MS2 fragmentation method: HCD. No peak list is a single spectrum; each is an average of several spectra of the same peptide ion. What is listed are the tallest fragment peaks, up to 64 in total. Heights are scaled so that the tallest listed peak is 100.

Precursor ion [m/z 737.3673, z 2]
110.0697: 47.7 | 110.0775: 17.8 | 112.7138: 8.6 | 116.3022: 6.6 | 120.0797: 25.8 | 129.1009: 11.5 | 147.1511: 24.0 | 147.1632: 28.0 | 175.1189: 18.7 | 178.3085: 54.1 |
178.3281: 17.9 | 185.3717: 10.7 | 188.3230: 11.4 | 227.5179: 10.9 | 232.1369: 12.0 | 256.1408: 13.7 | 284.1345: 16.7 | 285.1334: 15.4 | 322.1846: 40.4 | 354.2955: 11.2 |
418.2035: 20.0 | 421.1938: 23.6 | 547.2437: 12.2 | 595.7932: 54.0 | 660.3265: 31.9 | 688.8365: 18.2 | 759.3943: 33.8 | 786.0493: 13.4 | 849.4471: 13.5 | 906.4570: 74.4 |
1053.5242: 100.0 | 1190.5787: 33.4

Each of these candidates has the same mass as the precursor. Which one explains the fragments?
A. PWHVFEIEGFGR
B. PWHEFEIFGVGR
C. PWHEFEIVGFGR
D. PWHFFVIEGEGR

Choice D (PWHFFVIEGEGR).

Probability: 0.99
Annotation:
y9 1053.5242
y8 906.4570
y10^2 595.7932
H immonium 110.0697
y7 759.3943
y10 1190.5787
y6 660.3265
F immonium 120.0797
b3 421.1938
y4 418.2035
y1 175.1189
y11^2 688.8365
b2 284.1345
internal HF 285.1334
a2 256.1408
y5 547.2437
y2 232.1369